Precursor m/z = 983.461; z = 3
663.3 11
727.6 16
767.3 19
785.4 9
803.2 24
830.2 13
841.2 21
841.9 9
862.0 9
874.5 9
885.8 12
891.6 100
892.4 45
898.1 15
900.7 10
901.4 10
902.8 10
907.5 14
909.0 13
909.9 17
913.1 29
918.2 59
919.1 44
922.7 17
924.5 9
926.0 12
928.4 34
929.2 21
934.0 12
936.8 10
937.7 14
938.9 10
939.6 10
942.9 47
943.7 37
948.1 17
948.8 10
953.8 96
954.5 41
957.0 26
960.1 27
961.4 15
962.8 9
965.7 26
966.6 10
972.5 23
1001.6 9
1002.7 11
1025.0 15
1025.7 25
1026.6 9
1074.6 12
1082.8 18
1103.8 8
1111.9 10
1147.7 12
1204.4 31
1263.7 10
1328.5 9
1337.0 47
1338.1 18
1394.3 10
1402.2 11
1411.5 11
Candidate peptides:
1. YIC[+47.9847]DNQDTISSKLKEC[+57.0215]C[+57.0215]DKPLLEK (0.35)
Explained peaks:
727.6 → y(6)
1002.7 → y(8) +C[+57.0215]D
874.5 → y(14)(2+)
918.2 → y(15)(2+) +S
1025.0 → y(17)(2+) +TI
1082.8 → y(18)(2+) +D
891.6 → y(22)(3+)
785.4 → b(6)
767.3 → b(6)-H2O or y(12)(2+)
1337.0 → b(22)(2+) or y(22)(2+)

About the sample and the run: Biological source: Staphylococcus aureus. The sample: genotype: srtA deletion; treatment: albumin bait; extract: albumin pull-down. Protein cleavage by trypsin. Fragmentation: CID; instrument: LTQ Orbitrap Elite. Fragment masses are of low resolution, good to about 0.5 m/z.